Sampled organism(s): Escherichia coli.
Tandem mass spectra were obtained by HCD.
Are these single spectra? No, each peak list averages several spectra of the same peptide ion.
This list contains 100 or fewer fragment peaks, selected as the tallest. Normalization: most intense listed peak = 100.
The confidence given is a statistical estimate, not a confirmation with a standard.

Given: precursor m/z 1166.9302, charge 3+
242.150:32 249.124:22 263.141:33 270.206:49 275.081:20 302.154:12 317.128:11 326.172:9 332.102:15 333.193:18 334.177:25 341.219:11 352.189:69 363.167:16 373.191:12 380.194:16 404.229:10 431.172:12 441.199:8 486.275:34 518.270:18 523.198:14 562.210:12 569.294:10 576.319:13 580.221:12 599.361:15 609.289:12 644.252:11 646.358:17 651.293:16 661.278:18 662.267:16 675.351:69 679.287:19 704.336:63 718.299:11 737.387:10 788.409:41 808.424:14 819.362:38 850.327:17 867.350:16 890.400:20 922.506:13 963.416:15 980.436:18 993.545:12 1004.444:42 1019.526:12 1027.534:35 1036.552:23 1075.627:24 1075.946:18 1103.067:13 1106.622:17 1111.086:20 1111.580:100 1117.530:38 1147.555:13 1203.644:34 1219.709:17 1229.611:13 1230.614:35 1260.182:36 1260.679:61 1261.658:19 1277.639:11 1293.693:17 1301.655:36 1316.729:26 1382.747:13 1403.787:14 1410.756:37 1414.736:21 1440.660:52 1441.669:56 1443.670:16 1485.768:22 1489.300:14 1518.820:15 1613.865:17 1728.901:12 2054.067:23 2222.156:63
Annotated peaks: {"b2": 249.12, "internal NC[+57.0215]": 275.08, "internal GMI": 302.15, "internal C[+57.0215]GV": 317.13, "internal PEV": 326.17, "internal NC[+57.0215]G": 332.10, "y2": 333.19, "internal LLN": 341.22, "b3": 363.17, "y3": 404.23, "internal NC[+57.0215]GV": 431.17, "internal PEVD": 441.20, "y4": 518.27, "b4": 523.20, "b5-H2O": 562.21, "internal PEVDK": 569.29, "b5": 580.22, "internal PAPEVD": 609.29, "a6": 651.29, "b6-H2O": 661.28, "b6-NH3": 662.27, "b6": 679.29, "y6": 704.34, "b7-H2O": 718.30, "y7": 819.36, "b8-NH3": 850.33, "b8": 867.35, "y8": 890.40, "b9-NH3": 963.42, "b9": 980.44, "y9": 1004.44, "y19^2+": 1027.53, "y21-NH3^2+": 1103.07, "y21^2+": 1111.58, "y10": 1117.53, "y23^2+": 1203.64, "y11": 1230.61, "y24^2+": 1260.18, "y24^2+ isotope": 1260.68, "b12": 1277.64, "y12": 1301.66, "y25^2+": 1316.73, "y27^2+": 1410.76, "y13": 1414.74, "y14": 1485.77, "y15": 1613.87, "y16": 1728.90, "y19": 2054.07, "y21": 2222.16}
Potential peptides:
1. TFNC[+57.0215]GVGMIIALPAPEVDKALALLNAN[+0.9840]GENAWK [99%]
Modified residues: carbamidomethylation on C4 and deamidation on N27
Share of listed intensity explained: 58%
Backbone bonds with an ion: 24 of 32
Protein: Phosphoribosylformylglycinamidine cyclo-ligase (purM, P08178)
Location: 297-329